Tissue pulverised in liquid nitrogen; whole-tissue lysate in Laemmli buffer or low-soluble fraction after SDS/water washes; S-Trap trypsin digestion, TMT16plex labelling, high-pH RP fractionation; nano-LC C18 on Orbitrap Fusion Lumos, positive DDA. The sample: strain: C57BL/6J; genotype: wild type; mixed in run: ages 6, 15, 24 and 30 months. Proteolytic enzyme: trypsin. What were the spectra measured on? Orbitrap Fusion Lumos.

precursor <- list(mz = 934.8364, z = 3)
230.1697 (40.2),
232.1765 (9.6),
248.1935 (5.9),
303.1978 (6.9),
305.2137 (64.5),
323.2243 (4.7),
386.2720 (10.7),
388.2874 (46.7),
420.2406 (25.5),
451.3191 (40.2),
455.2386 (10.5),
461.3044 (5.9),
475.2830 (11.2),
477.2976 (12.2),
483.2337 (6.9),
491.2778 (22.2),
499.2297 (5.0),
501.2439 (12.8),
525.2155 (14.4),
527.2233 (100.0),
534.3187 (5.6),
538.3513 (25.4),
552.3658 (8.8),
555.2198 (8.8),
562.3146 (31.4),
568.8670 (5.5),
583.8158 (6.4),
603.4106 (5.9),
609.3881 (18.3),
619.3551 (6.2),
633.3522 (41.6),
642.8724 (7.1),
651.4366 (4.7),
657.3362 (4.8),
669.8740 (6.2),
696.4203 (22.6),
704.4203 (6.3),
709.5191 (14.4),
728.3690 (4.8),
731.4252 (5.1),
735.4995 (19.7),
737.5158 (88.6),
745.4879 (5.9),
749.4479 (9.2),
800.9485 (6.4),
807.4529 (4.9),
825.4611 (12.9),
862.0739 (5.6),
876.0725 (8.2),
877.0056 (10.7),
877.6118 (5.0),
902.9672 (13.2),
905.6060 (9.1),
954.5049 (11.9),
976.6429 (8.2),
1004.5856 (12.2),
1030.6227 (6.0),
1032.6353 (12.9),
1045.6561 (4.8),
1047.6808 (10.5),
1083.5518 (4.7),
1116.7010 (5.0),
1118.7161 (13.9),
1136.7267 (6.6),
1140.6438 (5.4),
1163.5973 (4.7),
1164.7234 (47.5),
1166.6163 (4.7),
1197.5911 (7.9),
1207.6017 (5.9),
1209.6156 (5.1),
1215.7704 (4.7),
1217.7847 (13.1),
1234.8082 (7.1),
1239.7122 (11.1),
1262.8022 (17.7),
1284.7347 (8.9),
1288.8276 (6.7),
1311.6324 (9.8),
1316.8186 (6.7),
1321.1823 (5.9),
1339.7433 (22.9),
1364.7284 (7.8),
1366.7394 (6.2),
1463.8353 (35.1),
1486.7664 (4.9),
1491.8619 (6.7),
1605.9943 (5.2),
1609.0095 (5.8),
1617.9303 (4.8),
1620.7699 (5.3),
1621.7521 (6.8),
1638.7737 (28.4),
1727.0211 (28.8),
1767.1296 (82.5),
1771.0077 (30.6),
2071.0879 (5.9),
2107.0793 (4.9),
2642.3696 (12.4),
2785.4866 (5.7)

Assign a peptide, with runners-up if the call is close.
#1 (tmtpro)-DAAAVK(tmtpro)PTENNEEESASK(tmtpro): 0.99

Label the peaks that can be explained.
305.2137: cleaved tag
420.2406: b1
451.3191: y1
491.2778: b2
534.3187: a3
538.3513: y2
562.3146: b3
603.4106: AVK(tmtpro) internal
609.3881: y3
633.3522: b4
696.4203: y4
807.4529: y5-H2O
825.4611: y5
954.5049: y6
1083.5518: y7
1136.7267: a6
1164.7234: b6
1197.5911: y8
1311.6324: y9
1491.8619: b9
1620.7699: y12-H2O
1621.7521: y12-NH3
1638.7737: y12
2071.0879: y13
2107.0793: b14

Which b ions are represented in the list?
b1, b2, b3, b4, b6, b9 and b14.